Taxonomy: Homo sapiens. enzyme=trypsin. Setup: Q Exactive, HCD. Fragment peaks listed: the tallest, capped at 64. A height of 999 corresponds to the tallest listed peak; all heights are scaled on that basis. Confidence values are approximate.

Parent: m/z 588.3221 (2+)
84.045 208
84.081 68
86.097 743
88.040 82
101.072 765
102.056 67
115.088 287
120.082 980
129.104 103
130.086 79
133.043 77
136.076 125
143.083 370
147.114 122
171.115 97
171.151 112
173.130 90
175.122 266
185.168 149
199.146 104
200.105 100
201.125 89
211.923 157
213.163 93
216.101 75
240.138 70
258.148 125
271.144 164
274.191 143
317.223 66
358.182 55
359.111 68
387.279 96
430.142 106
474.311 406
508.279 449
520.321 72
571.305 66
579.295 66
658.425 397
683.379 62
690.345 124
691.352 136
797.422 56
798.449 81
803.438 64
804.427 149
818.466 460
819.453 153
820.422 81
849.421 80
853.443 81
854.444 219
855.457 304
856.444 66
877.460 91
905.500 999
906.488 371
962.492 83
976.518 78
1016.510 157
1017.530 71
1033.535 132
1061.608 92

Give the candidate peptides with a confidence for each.
AAQSC[Carbamidomethyl]ALSLVR (99%)

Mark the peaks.
y1 (175.122) | y2 (274.191) | y3 (387.279) | y4 (474.311) | y6 (658.425) | y7 (818.466) | y8 (905.500) | b2 (143.083) | b3 (271.144) | b4 (358.182) | y9-18^2 (508.279) | a2 (115.088) | LS-28 internal (173.130) | LV-28 internal (185.168) | AQ internal (200.105) | LS internal (201.125) | LV internal (213.163) | QS internal (216.101) | Q-17 immonium (84.045) | L/I immonium (86.097) | Q immonium (101.072) | C(cam) immonium (133.043)